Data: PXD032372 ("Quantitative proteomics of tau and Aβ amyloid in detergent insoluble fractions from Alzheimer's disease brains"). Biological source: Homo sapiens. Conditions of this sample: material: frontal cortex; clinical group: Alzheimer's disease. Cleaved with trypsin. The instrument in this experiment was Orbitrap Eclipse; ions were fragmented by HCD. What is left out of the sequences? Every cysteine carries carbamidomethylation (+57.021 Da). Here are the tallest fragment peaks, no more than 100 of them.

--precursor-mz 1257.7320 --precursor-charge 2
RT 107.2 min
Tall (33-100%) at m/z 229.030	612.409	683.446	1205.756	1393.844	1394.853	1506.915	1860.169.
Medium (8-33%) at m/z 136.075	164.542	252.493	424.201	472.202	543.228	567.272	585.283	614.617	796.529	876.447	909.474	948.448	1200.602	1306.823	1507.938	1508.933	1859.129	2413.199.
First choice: EIDNLAGPVVLSTPAQLIAPVVVAK
Conf.: high, 90%
Formula: C115H196N28O34
Calculated mass: 2513.4469 Da
Explained intensity: 54%
Bond coverage: 11 of 24
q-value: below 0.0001
Peak labels: b4 = 472.202 | b5-H2O = 567.272 | b5 = 585.283 | y6 = 612.409 | y7 = 683.446 | y8 = 796.529 | b9 = 909.474 | y12 = 1205.756 | y13 = 1306.823 | y14 = 1393.844 | y14 iso1 = 1394.853 | y15 = 1506.915 | y19 = 1859.129